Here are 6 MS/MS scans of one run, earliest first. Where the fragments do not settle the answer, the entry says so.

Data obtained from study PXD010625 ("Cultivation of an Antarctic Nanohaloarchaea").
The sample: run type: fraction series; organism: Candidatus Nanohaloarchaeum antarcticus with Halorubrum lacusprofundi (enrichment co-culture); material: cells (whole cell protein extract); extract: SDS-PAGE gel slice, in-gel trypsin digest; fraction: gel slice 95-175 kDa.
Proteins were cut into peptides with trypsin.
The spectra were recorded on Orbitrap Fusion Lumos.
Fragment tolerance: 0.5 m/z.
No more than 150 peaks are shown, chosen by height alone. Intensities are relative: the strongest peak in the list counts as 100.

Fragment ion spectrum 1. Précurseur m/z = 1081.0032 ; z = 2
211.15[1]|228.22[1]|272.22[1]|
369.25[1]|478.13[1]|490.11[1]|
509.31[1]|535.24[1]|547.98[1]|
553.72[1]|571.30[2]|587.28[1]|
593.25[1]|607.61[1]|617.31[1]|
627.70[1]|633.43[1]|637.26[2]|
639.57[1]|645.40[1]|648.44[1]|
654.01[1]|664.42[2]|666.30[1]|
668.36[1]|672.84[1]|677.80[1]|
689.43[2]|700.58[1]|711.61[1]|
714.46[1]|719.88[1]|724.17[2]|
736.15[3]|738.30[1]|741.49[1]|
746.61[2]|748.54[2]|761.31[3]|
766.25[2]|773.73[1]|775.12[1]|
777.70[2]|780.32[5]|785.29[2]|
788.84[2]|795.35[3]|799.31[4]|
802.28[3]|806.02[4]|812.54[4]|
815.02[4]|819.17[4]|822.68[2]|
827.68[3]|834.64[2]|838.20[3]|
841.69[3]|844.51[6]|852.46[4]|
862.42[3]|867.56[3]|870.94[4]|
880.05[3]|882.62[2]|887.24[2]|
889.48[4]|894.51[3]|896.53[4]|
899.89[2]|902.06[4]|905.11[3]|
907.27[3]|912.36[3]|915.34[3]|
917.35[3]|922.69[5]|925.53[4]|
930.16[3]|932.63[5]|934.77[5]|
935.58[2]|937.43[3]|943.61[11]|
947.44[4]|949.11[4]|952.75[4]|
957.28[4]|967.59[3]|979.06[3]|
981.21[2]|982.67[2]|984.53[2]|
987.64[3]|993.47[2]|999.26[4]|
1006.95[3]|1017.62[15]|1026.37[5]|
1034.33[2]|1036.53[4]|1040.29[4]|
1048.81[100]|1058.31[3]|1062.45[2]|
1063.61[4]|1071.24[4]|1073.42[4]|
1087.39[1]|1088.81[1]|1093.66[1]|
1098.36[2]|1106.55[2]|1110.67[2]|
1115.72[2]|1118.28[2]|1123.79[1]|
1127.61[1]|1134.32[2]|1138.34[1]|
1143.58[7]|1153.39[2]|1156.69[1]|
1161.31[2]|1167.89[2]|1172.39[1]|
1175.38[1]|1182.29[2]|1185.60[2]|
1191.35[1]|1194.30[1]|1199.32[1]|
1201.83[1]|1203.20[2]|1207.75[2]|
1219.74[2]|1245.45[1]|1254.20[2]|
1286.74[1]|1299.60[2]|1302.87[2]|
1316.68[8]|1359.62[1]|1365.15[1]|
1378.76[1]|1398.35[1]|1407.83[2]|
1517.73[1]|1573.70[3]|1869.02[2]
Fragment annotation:
* 689.43 = y6
* 889.48 = y8
* 1017.62 = y10
* 1316.68 = y13
* 844.51 = b8
* 1143.58 = b11
* 943.61 = y9-NH3
Best match: ARPATM[Oxidation]AEPSDGAAETTSQPR with an M+1 precursor
How sure: favoured, 80%

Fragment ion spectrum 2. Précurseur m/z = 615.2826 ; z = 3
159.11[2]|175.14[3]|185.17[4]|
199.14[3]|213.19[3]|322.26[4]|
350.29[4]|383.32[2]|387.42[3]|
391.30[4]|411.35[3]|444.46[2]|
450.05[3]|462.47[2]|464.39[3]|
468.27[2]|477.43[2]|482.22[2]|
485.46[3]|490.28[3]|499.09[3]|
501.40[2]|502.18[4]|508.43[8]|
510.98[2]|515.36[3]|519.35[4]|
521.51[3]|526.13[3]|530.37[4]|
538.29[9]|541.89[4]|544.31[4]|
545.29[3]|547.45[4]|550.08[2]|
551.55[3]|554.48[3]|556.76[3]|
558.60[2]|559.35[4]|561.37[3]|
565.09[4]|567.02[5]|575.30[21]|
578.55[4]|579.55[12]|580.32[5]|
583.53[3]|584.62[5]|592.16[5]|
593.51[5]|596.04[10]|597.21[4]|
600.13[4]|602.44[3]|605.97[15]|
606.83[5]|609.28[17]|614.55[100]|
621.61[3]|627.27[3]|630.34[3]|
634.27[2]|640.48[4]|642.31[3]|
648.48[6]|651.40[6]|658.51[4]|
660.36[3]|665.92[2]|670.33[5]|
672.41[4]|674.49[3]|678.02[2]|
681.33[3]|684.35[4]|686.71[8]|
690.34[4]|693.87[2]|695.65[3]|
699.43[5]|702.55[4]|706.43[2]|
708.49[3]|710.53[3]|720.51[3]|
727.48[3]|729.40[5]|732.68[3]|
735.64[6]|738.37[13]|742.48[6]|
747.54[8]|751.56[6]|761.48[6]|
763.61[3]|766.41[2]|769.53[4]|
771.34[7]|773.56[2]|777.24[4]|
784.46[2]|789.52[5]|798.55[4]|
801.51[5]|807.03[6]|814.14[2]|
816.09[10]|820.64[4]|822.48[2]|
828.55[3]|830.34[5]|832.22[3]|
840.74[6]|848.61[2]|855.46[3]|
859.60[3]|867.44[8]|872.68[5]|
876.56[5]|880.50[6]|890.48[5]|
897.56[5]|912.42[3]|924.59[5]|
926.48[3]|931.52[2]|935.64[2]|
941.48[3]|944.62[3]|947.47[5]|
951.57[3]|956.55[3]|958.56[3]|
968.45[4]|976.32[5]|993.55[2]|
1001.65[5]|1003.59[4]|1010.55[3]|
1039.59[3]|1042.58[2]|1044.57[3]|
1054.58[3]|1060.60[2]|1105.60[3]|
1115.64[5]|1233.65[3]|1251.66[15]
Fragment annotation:
* 175.14 = y1
* 391.30 = y3
* 538.29 = y4
* 609.28 = y5
* 738.37 = y6
* 867.44 = y7
* 968.45 = y8
* 1039.59 = y9
* 1251.66 = y11
* 690.34 = y12(2+)
* 747.54 = y13(2+)
* 1105.60 = b9
* 575.30 = b4-NH3
* 159.11 = immonium W
Best match: YWNKPDATEEAFSER with an M+1 precursor
How sure: secure, 99%
Bond coverage: 11 of 14 | Order taken from the database: Y1-W2, P5-D6, S13-E14

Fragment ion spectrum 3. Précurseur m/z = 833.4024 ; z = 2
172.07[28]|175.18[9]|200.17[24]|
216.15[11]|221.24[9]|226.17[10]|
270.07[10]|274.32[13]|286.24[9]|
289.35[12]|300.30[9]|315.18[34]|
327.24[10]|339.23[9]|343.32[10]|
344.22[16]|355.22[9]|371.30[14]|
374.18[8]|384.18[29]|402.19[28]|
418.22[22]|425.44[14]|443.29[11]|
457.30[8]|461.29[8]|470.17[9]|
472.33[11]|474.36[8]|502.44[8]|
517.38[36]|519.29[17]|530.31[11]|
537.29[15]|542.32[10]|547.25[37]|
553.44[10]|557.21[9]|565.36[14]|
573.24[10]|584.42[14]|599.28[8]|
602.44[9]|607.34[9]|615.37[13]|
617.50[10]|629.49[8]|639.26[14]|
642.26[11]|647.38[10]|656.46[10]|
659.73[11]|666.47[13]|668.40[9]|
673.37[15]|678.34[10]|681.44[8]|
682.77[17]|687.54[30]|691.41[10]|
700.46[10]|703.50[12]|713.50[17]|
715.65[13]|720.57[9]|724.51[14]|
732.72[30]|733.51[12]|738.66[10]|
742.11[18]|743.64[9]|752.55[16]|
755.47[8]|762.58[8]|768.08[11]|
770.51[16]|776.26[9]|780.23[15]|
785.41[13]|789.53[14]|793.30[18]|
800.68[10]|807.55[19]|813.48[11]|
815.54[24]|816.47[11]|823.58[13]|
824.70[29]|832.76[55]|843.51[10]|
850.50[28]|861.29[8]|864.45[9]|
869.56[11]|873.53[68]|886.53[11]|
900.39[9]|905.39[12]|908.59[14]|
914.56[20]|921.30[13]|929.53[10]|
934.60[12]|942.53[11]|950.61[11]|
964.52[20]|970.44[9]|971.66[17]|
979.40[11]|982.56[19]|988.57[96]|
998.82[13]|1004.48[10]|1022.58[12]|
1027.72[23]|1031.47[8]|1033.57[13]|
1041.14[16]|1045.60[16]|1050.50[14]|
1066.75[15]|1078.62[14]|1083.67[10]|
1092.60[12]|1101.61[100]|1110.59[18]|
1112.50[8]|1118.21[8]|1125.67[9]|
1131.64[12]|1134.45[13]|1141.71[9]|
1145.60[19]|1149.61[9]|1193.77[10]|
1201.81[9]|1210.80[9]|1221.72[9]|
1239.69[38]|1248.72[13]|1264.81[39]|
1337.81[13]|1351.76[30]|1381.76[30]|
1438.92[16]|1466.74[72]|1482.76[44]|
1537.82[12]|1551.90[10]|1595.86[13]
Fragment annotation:
* 289.35 = y3
* 418.22 = y4
* 517.38 = y5
* 687.54 = y7
* 816.47 = y8
* 873.53 = y9
* 988.57 = y10
* 1101.61 = y11
* 1264.81 = y12
* 1351.76 = y13
* 1466.74 = y14
* 1537.82 = y15
* 200.17 = b2
* 315.18 = b3
* 402.19 = b4
* 565.36 = b5
* 678.34 = b6
* 850.50 = b8
* 979.40 = b9
* 1050.50 = b10
* 1149.61 = b11
* 1248.72 = b12
* 1083.67 = y11-H2O
* 384.18 = b4-H2O
* 547.25 = b5-H2O
* 374.18 = a4
* 537.29 = a5
* 824.70 = precursor-H2O(2+)
Best match: [Carbamidomethyl]-AADSYLDGEAVVEAAK
How sure: favoured, 75%
Alternative assignments: AAD[Carbamidomethyl]SYLDGEAVVEAAK, outside chance, 10%
Localization is not certain.

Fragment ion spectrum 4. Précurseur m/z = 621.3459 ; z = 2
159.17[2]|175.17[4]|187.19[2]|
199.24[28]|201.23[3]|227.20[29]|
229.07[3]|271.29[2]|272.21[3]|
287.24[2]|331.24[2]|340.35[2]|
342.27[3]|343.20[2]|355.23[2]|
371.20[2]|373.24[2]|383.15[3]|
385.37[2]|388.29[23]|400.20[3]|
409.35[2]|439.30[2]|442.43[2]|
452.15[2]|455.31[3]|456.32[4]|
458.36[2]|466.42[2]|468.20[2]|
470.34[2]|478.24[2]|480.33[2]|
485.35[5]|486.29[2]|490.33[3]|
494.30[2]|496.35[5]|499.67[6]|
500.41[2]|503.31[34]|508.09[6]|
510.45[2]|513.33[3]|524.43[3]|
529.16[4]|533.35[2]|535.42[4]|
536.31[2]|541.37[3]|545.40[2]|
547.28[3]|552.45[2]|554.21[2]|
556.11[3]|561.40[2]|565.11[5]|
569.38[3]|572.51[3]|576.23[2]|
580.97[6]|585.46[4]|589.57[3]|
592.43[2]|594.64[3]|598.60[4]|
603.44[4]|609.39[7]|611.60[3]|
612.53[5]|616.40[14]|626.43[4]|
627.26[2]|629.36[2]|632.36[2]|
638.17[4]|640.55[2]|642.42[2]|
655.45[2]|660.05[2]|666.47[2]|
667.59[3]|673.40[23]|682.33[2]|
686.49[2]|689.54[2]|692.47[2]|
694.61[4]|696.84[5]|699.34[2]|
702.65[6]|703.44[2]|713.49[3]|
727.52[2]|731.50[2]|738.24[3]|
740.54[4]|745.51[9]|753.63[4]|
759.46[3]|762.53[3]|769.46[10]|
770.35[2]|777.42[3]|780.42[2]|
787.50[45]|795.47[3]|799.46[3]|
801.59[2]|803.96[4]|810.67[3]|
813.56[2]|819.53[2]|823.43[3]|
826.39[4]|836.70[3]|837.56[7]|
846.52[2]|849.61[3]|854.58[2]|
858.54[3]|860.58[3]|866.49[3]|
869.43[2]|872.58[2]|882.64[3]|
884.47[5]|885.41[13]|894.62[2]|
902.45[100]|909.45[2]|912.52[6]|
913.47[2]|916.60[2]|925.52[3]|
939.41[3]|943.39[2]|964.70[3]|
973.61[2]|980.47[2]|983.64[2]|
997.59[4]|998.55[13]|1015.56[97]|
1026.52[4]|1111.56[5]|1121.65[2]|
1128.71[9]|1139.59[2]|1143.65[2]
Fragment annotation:
* 175.17 = y1
* 331.24 = y3
* 388.29 = y4
* 503.31 = y5
* 616.40 = y6
* 673.40 = y7
* 787.50 = y8
* 902.45 = y9
* 1015.56 = y10
* 1128.71 = y11
* 227.20 = b2
* 340.35 = b3
* 455.31 = b4
* 569.38 = b5
* 626.43 = b6
* 769.46 = y8-H2O
* 884.47 = y9-H2O
* 885.41 = y9-NH3
* 997.59 = y10-H2O
* 998.55 = y10-NH3
* 552.45 = b5-NH3
* 609.39 = b6-NH3
* 199.24 = a2
* 541.37 = a5
* 627.26 = b6 iso1
Best match: LLIDNGLN[Deamidated]GGVR
How sure: secure, 98%
Bond coverage: 10 of 11 | Order taken from the database: G10-V11

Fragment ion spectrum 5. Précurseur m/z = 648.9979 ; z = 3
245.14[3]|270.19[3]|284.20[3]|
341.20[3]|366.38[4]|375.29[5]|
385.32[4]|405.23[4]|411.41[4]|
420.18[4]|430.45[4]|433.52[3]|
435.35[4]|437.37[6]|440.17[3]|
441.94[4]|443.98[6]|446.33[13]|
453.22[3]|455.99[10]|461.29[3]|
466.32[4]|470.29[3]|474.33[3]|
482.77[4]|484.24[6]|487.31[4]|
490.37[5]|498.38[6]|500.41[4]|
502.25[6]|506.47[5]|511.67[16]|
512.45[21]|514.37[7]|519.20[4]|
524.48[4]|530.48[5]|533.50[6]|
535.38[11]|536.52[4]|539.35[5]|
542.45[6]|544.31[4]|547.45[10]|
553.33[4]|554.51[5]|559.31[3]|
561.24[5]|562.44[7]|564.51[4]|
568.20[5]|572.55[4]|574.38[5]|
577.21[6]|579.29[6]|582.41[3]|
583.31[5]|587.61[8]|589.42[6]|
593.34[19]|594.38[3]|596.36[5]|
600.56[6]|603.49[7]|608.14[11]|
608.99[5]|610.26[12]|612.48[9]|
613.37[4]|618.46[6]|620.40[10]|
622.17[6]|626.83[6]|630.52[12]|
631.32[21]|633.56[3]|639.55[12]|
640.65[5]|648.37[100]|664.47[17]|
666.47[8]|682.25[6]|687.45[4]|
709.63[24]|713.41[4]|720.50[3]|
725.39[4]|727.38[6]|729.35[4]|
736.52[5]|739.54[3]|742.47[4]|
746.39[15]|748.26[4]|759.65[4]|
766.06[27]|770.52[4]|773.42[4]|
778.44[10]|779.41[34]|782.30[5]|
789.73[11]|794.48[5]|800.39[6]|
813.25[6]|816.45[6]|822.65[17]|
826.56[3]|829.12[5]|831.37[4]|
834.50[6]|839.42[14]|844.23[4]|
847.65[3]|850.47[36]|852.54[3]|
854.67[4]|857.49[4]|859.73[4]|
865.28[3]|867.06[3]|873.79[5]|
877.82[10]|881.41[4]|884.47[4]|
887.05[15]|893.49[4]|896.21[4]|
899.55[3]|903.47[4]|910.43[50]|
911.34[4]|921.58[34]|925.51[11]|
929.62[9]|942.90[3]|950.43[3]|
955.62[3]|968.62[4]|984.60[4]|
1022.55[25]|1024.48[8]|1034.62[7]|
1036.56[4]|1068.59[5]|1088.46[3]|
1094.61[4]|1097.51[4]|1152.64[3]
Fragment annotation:
* 375.29 = y3
* 446.33 = y4
* 593.34 = y5
* 664.47 = y6
* 779.41 = y7
* 850.47 = y8
* 921.58 = y9
* 1034.62 = y10
* 553.33 = y11(2+)
* 440.17 = b4
* 610.26 = b6
* 782.30 = b8
* 839.42 = b9
* 420.18 = b9(2+)
* 910.43 = b10
* 455.99 = b10(2+)
* 512.45 = b11(2+)
* 1094.61 = b12
* 583.31 = b13(2+)
* 903.47 = y9-H2O
* 594.38 = y5 iso1
* 911.34 = b10 iso1
Best match: GMNHAVTAGALAADAFAVTR with an M+1 precursor
How sure: secure, 99%
Bond coverage: 12 of 19 | Order taken from the database: G1-H4, A5-V6, T7-A8, V18-R20

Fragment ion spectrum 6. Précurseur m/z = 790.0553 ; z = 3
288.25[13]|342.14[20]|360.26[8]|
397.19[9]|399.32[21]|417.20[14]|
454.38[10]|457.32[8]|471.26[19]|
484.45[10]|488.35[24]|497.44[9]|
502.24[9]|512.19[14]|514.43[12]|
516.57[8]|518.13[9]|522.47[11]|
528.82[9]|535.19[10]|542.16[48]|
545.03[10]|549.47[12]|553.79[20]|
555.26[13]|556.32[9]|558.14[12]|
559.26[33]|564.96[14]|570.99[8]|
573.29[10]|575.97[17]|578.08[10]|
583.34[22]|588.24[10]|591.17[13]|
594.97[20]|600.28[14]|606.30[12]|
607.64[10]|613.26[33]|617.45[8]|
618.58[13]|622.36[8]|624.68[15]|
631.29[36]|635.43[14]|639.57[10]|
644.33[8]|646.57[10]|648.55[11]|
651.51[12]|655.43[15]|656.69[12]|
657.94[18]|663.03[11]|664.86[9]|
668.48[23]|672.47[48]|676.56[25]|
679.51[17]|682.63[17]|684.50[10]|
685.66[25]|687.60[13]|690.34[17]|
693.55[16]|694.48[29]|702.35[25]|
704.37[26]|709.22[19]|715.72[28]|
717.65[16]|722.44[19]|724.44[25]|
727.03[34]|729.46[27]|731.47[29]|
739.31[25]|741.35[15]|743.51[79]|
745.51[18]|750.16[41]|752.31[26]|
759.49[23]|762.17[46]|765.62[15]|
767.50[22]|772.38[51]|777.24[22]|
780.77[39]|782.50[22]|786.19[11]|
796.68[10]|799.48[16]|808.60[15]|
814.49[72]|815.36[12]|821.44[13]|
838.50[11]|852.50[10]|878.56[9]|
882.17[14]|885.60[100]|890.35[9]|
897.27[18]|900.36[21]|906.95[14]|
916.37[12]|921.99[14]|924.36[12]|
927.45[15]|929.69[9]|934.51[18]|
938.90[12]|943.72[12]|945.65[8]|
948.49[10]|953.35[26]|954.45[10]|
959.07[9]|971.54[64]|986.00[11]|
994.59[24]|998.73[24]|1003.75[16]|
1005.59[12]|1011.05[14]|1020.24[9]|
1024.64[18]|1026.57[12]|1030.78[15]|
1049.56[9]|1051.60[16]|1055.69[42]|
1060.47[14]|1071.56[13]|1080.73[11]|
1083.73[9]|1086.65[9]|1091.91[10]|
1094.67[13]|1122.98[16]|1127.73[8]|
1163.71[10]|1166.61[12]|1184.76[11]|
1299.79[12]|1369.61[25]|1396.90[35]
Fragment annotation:
* 288.25 = y2
* 488.35 = y4
* 559.26 = y5
* 672.47 = y6
* 743.51 = y7
* 814.49 = y8
* 885.60 = y9
* 998.73 = y10
* 1055.69 = y11
* 1184.76 = y12
* 1299.79 = y13
* 1396.90 = y14
* 631.29 = b6
* 799.48 = b8
* 900.36 = b9
* 971.54 = b10
* 1369.61 = b14
* 399.32 = y3-H2O
* 655.43 = y6-NH3
* 613.26 = b6-H2O
* 815.36 = y8 iso1
Best match: EPM[Oxidation]DAAPATAPDEGLAAALAAEIR with an M+1 precursor
How sure: secure, 98%
Bond coverage: 15 of 23 | Order taken from the database: E1-A6, P7-A8, A21-E22, I23-R24